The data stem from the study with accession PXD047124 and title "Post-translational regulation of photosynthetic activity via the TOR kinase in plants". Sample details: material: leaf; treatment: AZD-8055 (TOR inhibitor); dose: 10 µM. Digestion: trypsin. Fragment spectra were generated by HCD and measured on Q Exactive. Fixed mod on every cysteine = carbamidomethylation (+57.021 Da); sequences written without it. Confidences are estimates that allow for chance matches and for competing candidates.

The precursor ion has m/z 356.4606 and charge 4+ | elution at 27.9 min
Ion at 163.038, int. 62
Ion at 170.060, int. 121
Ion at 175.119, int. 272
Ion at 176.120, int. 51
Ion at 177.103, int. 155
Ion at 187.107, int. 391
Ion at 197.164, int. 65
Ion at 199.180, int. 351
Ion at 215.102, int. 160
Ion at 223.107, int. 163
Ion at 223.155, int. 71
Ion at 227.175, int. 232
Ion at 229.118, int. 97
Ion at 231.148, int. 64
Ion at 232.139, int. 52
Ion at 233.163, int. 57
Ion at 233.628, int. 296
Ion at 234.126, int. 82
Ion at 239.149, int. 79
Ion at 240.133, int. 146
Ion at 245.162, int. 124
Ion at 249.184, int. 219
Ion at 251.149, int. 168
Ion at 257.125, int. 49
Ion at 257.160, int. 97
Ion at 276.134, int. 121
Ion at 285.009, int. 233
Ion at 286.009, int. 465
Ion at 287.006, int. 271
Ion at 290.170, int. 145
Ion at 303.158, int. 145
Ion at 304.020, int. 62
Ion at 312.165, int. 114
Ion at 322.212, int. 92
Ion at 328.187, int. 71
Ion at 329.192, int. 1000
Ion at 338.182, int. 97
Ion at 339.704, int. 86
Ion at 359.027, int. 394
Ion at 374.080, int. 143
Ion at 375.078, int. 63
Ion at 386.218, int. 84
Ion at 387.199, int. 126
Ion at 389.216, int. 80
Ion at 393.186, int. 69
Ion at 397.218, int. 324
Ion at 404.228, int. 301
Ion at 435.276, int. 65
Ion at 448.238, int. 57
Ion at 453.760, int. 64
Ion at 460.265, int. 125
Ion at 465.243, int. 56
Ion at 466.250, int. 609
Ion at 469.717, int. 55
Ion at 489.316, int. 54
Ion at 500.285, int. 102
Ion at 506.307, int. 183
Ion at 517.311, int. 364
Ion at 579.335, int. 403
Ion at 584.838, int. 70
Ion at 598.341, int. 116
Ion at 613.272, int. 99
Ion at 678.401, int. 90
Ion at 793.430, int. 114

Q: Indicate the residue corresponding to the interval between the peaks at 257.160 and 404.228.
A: The gap equals 147.068 and corresponds to phenylalanine (F), which has a residue mass of 147.068.

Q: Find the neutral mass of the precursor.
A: The neutral mass is 1421.813 Da, from (m/z − 1.00728) × 4.

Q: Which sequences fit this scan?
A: KQFIIDVLHPGR
Probability: 99%

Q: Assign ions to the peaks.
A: 175.119 [y1+]; 232.139 [y2+]; 329.192 [y3+]; 466.250 [y4+]; 233.628 [y4++]; 579.335 [y5+]; 290.170 [y5++]; 678.401 [y6+]; 339.704 [y6++]; 793.430 [y7+]; 397.218 [y7++]; 453.760 [y8++]; 257.160 [b2+]; 404.228 [b3+]; 517.311 [b4+]; 312.165 [y3-NH3+]; 448.238 [y4-H2O+]; 239.149 [b2-H2O+]; 240.133 [b2-NH3+]; 386.218 [b3-H2O+]; 387.199 [b3-NH3+]; 500.285 [b4-NH3+]; 489.316 [a4+]; 187.107 [internal DV-CO]; 199.180 [internal II-CO]; 215.102 [internal DV]; 223.155 [internal LH-CO]; 227.175 [internal II]; 229.118 [internal ID]; 251.149 [internal LH]; 276.134 [internal QF]; 328.187 [internal IDV]; 389.216 [internal QFI]; 465.243 [internal DVLH]; 176.120 [y1+ 13C]

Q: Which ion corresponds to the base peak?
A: Identity of m/z 329.192: y3+ - the last 3 residues (PGR), charge 1+.

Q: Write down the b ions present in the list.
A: b2, b3 and b4.

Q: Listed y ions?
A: y1, y2, y3, y4, y5, y6, y7 and y8.

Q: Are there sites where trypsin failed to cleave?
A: 1 in total, after K1.